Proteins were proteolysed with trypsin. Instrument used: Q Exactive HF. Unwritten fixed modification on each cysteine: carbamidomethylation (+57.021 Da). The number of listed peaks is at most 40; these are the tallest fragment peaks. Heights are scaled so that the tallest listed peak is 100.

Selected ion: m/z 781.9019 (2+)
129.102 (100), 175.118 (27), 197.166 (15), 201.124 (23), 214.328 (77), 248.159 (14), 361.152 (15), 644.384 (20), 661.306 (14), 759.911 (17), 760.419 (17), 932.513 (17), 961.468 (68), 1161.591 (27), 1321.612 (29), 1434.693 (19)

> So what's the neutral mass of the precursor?
Mass (neutral) 1561.789 Da, computed as (m/z − 1.00728) × 2.

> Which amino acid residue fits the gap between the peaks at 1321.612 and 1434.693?
Difference 113.081, in line with leucine or isoleucine (L/I) (residue mass 113.084).

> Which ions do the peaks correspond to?
y1 175.118 | y5 644.384 | y8 961.468 | y10 1161.591 | y11 1321.612 | y11++ 661.306 | y12 1434.693 | int SL 201.124 | int ICS 361.152

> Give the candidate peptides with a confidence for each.
KICSLSDDNKNLR
Match probability: 0.99
Lower-ranked matches: nothing close

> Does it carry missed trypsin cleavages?
It contains 2, located after K1 and K10.

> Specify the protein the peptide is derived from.
Transmembrane protein 192 (DPMN_075585, A0A9D4BMM9), residues 250 to 262.

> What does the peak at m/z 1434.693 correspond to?
At m/z 1434.693: y12, corresponding to the last 12 residues (ICSLSDDNKNLR), charge 1+.

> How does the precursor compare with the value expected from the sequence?
theoretical_mz=781.9014; error=+0.6 ppm.